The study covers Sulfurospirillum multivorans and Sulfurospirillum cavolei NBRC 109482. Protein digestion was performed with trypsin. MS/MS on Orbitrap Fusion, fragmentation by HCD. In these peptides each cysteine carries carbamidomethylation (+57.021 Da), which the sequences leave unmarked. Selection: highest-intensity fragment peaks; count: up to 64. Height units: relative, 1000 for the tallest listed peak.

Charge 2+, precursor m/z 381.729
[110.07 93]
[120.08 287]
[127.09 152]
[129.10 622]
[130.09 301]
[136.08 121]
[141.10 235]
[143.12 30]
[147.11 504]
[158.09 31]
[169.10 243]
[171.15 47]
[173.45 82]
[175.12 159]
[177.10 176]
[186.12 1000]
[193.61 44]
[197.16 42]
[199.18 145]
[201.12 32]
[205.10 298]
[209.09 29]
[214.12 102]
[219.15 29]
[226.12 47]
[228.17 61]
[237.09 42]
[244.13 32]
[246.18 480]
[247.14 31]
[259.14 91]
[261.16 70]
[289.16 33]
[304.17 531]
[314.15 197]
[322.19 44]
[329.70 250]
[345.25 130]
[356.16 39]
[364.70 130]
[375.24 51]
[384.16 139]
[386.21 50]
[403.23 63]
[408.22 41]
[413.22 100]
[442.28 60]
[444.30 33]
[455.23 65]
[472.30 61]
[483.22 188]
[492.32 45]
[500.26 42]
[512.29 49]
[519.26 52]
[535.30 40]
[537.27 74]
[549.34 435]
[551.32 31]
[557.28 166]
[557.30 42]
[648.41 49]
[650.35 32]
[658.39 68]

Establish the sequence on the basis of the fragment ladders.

Precursor neutral mass is 761.443 Da (m/z 381.729, charge state 2+).

Beginning at water plus a proton (19.018), read the y ions from the C-terminus:
y1 147.11: +128.09 = K
y2 246.18: +99.07 = V
y3 345.25: +99.07 = V
y4 492.32: +147.07 = F
y5 549.34: +57.02 = G
y6 648.41: +99.07 = V
From the last y ion to the whole peptide (MH+): 114.04 = N

Match: NVGFVVK, calculated mass 761.444 Da.

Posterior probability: 0.99
Interpreted peaks: 120.08 -> F immonium; 129.10 -> y1-H2O; 130.09 -> y1-NH3; 147.11 -> y1; 186.12 -> a2; 214.12 -> b2; 228.17 -> y2-H2O; 246.18 -> y2; 304.17 -> int. VGF; 345.25 -> y3; 403.23 -> int. VGFV; 492.32 -> y4; 549.34 -> y5; 648.41 -> y6